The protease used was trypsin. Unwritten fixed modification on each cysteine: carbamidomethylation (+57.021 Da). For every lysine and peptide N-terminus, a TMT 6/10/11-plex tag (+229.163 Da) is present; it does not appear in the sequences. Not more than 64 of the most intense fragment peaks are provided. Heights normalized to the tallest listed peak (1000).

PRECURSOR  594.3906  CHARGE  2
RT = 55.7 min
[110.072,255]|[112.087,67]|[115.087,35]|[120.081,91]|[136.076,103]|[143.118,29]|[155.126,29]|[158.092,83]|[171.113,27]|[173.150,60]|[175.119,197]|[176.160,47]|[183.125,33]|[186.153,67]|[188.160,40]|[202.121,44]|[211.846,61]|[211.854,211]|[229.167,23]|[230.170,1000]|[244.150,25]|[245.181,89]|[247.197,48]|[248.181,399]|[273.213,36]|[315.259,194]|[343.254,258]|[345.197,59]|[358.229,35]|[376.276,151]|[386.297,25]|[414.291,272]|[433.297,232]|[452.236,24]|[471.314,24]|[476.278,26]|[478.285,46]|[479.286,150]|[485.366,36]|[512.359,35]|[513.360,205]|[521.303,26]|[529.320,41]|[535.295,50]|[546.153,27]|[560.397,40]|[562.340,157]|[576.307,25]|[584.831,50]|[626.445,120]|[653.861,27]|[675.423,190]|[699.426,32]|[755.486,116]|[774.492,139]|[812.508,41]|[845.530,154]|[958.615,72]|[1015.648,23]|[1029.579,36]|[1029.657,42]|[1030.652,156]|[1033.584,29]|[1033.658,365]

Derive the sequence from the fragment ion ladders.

The 2+ precursor ion, m/z 594.3906, has neutral mass 1186.767 Da.

Starting from water plus a proton (19.018), the y series reads from the C-terminus:
y1 376.276: +357.258 = K(+229.16)
y2 433.297: +57.021 = G
y3 562.340: +129.043 = E
y4 675.423: +113.083 = L/I
y5 774.492: +99.069 = V
y6 845.530: +71.038 = A
The last y ion falls 342.24 short of MH+, which corresponds to L/I with the terminal +229.16

b ladder from the N-terminus, baseline proton = 1.007:
b1 343.254: +342.247 = L/I with the terminal +229.16
b2 414.291: +71.037 = A
b3 513.360: +99.069 = V
b4 626.445: +113.085 = L/I
b5 755.486: +129.041 = E
b6 812.508: +57.022 = G
Difference between MH+ less water and the last b ion: 357.26 = K(+229.16)

Matched to LAVLEGK, 1186.769 Da calc. Caveat: nothing in these steps tells L from I.

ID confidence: 99%
Fragment ions:
  376.276 y1 +K
  433.297 y2 +G
  562.340 y3 +E
  675.423 y4 +L
  774.492 y5 +V
  845.530 y6 +A
  343.254 b1 +L
  414.291 b2 +A
  513.360 b3 +V
  626.445 b4 +L
  755.486 b5 +E
  812.508 b6 +G
  315.259 a1
  386.297 a2
  485.366 a3
  230.170 tag ion